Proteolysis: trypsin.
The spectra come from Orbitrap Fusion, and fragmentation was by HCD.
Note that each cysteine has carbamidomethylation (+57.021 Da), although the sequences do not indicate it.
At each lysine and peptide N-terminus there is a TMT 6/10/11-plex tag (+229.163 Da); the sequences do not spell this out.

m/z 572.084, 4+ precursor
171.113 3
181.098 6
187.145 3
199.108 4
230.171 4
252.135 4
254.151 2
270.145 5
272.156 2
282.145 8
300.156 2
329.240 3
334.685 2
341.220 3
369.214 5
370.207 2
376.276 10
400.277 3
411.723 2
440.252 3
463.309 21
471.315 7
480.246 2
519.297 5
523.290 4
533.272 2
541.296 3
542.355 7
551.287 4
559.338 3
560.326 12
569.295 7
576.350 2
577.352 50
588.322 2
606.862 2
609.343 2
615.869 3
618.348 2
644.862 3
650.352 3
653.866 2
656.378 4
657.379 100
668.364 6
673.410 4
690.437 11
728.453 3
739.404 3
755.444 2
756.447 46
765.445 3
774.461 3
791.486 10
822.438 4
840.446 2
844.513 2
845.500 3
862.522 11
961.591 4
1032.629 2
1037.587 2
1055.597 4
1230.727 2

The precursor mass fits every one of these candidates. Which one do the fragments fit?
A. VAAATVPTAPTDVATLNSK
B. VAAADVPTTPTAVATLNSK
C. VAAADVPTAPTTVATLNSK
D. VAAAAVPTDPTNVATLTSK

Best fit: B

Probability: 0.99
Fragment annotation:
mz,ion
376.276,y1
463.309,y2
577.352,y3
690.437,y4
791.486,y5
862.522,y6
961.591,y7
1032.629,y8
1230.727,y10
615.869,y10^2
765.445,y13^2
329.240,b1
400.277,b2
471.315,b3
542.355,b4
657.379,b5
756.447,b6
1055.597,b9
559.338,y3-H2O
560.326,y3-NH3
673.410,y4-NH3
774.461,y5-NH3
844.513,y6-H2O
845.500,y6-NH3
606.862,y10-H2O^2
1037.587,b9-H2O
728.453,a6
171.113,int AV
181.098,int PT-H2O
199.108,int PT
252.135,int PTA-H2O
270.145,int PTA
282.145,int PTT-H2O
300.156,int PTT
369.214,int PTAV
440.252,int PTAVA
541.296,int PTAVAT
569.295,int PTTPTA
230.171,intact tag